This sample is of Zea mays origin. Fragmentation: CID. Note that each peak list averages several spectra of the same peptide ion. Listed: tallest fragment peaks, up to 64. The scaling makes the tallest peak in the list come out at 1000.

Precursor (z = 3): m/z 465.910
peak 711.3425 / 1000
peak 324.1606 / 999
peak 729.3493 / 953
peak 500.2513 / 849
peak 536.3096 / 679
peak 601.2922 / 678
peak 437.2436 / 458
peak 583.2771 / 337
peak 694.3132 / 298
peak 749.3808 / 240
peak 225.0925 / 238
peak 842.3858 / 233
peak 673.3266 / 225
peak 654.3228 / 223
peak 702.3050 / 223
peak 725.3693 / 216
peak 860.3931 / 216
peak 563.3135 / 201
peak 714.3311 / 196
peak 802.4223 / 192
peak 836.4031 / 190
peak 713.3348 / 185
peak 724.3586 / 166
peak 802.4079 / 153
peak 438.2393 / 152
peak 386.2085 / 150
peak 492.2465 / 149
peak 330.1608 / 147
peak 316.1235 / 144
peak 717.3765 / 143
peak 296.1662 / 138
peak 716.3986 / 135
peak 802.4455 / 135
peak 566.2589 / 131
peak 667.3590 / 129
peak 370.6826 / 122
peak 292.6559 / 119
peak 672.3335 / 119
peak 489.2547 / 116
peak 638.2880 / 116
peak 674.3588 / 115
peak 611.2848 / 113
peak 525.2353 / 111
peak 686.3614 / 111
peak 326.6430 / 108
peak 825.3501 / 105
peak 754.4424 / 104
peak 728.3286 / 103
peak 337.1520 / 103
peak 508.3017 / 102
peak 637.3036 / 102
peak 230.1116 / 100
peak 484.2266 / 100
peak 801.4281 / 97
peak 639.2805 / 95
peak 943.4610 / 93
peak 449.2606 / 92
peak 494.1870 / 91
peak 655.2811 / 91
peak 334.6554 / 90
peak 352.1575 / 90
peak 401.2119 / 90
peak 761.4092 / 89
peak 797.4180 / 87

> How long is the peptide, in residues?
Number of residues: 13.

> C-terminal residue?
Asparagine [N].

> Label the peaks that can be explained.
225.09 [b_2], 230.11 [y_2], 296.17 [a_3], 324.16 [b_3], 386.21 [y_3], 401.21 [int. IVMG], 437.24 [b_4], 438.24 [b_4 isotope], 500.25 [y_4], 536.31 [b_5], 583.28 [y_5-H2O], 601.29 [y_5], 654.32 [y_6-H2O], 667.36 [b_6], 672.33 [y_6], 711.34 [y_7-H2O], 724.36 [b_7], 729.35 [y_7], 842.39 [y_8-H2O], 860.39 [y_8]

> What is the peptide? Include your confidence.
SHVIVMGATNRPN
Chance of being right: 99%

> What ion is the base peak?
m/z 711.3425 is assigned as y_7-H2O, that is, the last 7 residues (GATNRPN), charge 1+ after loss of water.

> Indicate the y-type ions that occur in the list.
y2, y3, y4, y5, y6, y7 and y8.

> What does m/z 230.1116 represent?
The peak at m/z 230.1116 is assigned to y_2, which represents the last 2 residues (PN), charge 1+.

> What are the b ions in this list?
b2, b3, b4, b5, b6 and b7.